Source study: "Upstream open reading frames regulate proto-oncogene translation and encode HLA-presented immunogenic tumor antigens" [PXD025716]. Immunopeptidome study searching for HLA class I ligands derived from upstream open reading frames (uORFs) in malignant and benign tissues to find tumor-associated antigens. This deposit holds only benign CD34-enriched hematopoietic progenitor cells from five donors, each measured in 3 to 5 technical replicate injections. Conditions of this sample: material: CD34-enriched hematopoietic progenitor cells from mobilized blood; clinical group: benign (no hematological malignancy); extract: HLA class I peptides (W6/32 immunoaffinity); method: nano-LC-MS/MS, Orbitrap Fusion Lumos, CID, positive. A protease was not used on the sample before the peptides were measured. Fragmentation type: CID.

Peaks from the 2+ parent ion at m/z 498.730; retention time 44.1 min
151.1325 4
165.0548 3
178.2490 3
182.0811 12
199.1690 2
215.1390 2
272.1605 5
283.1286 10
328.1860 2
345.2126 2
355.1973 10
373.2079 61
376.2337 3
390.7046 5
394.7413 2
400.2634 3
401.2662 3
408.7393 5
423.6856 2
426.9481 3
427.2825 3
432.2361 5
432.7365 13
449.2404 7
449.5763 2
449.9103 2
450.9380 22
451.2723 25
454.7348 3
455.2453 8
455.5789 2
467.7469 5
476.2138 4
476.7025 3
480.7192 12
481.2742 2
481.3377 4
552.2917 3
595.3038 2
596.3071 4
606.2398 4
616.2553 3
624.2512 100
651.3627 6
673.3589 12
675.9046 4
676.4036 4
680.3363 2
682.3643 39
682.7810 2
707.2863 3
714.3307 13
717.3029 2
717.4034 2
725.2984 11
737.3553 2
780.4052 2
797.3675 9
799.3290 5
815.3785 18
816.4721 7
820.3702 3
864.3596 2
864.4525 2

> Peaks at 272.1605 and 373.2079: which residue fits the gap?
Gap 101.0474: threonine (T), residue mass 101.0477.

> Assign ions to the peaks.
182.0811 = y1, 283.1286 = y2, 624.2512 = y5, 725.2984 = y6, 272.1605 = b3, 373.2079 = b4, 714.3307 = b7, 815.3785 = b8, 606.2398 = y5-18, 707.2863 = y6-18, 820.3702 = y7-18, 355.1973 = b4-18, 797.3675 = b8-18, 345.2126 = a4, 215.1390 = internal LT

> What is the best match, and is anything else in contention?
1) SALTPDETY [99%]